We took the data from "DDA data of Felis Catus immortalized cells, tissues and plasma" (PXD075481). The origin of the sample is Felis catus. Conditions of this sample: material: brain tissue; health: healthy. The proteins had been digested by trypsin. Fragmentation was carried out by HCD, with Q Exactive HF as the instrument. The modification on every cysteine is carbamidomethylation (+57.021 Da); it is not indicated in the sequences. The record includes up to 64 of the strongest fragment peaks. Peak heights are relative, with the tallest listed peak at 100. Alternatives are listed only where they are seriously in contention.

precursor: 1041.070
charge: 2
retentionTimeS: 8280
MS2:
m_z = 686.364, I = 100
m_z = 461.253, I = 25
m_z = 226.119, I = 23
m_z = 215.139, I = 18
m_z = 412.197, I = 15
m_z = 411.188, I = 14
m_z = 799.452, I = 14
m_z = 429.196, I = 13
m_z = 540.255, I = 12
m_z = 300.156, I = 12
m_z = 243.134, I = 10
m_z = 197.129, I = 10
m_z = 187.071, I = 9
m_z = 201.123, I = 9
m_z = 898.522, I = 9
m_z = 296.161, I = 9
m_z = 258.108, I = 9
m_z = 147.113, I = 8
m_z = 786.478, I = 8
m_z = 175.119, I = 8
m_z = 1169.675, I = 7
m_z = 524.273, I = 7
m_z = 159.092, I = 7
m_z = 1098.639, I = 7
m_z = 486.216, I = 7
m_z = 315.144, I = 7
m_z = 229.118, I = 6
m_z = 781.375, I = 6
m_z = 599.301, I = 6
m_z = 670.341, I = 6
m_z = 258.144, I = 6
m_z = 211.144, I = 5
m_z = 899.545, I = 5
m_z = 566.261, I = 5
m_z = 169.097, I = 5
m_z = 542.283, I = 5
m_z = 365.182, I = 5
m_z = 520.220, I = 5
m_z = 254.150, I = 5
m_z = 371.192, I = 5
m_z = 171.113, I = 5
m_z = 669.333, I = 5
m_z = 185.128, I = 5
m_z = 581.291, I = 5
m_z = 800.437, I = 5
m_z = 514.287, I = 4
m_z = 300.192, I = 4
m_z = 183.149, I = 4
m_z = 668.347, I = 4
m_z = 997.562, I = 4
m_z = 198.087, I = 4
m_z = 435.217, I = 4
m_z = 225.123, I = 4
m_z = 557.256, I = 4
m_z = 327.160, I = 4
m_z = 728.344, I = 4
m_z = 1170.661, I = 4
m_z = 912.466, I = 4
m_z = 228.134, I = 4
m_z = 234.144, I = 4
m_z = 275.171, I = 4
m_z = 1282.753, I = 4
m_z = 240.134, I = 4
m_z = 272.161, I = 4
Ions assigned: [(147.113, "y1 +K"), (275.171, "y2 +Q"), (461.253, "y3 +W"), (686.364, "y5 +PQ"), (799.452, "y6 +I"), (898.522, "y7 +V"), (1098.639, "y9 +TV"), (1169.675, "y10 +A"), (1282.753, "y11 +L"), (243.134, "b2 +EI"), (429.196, "b4 +AD"), (542.283, "b5 +L"), (599.301, "b6 +G"), (728.344, "b7 +E"), (912.466, "b9 +AL"), (258.144, "y2-NH3"), (669.333, "y5-NH3"), (225.123, "b2-H2O"), (296.161, "b3-H2O"), (411.188, "b4-H2O"), (524.273, "b5-H2O"), (581.291, "b6-H2O"), (781.375, "b8-H2O"), (215.139, "a2"), (514.287, "a5"), (171.113, "internal LG"), (183.149, "internal IP-CO"), (185.128, "internal IA"), (187.071, "internal AD"), (201.123, "internal TV"), (211.144, "internal IP"), (226.119, "internal PQ"), (229.118, "internal DL"), (254.150, "internal ATV-H2O"), (258.108, "internal GEA"), (272.161, "internal ATV"), (300.156, "internal IAD"), (300.192, "internal TVV"), (315.144, "internal QW"), (371.192, "internal LGEA"), (412.197, "internal PQW"), (540.255, "internal PQWQ"), (159.092, "W immonium")]
Candidate peptides:
* EIADLGEALATVVIPQWQK (almost certain)
From protein: Alanine--tRNA ligase (AARS1, A0ABI7WAV0)
Position in protein: 803-821
Observed mass: 2080.125 Da
Order not shown by the fragments: E1-I2, A3-D4, T11-V12, P15-Q16